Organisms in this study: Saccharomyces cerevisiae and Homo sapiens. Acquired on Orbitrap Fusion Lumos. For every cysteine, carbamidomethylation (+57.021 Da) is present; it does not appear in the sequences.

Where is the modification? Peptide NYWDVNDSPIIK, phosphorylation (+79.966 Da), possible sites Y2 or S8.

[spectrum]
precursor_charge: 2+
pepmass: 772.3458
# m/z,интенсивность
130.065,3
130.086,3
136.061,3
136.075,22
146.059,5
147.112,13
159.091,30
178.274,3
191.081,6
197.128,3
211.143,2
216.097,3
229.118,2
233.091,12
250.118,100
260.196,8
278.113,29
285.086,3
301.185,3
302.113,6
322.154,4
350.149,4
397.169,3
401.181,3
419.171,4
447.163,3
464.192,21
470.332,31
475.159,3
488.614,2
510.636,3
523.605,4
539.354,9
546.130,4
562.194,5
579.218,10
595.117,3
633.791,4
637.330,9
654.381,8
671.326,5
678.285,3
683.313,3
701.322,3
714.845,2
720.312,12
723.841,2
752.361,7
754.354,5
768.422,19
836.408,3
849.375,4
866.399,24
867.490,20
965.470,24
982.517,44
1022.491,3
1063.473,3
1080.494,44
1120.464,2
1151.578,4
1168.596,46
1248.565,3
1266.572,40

b2+ at 278.113, y9+ at 1080.494 and y10+ at 1266.572: consistent with S8, not with Y2. NYWDVNDS(ph)PIIK, modified at S8.

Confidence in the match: 99%
Assignments: [(130.086, "y1-NH3+"), (136.075, "imm Y"), (147.112, "y1+"), (159.091, "imm W"), (211.143, "internal-PI"), (250.118, "a2+"), (260.196, "y2+"), (278.113, "b2+"), (302.113, "internal-WD"), (322.154, "internal-YW-CO"), (350.149, "internal-YW"), (401.181, "internal-WDV"), (447.163, "b3-NH3+"), (464.192, "b3+"), (470.332, "y4+"), (539.354, "y5-H3PO4+"), (562.194, "b4-NH3+"), (579.218, "b4+"), (633.791, "y10++"), (637.330, "y5+"), (654.381, "y6-H3PO4+"), (678.285, "b5+"), (752.361, "y6+"), (768.422, "y7-H3PO4+"), (849.375, "y7-NH3+"), (866.399, "y7+"), (867.490, "y8-H3PO4+"), (965.470, "y8+"), (982.517, "y9-H3PO4+"), (1063.473, "y9-NH3+"), (1080.494, "y9+"), (1168.596, "y10-H3PO4+"), (1248.565, "y10-H2O+"), (1266.572, "y10+")]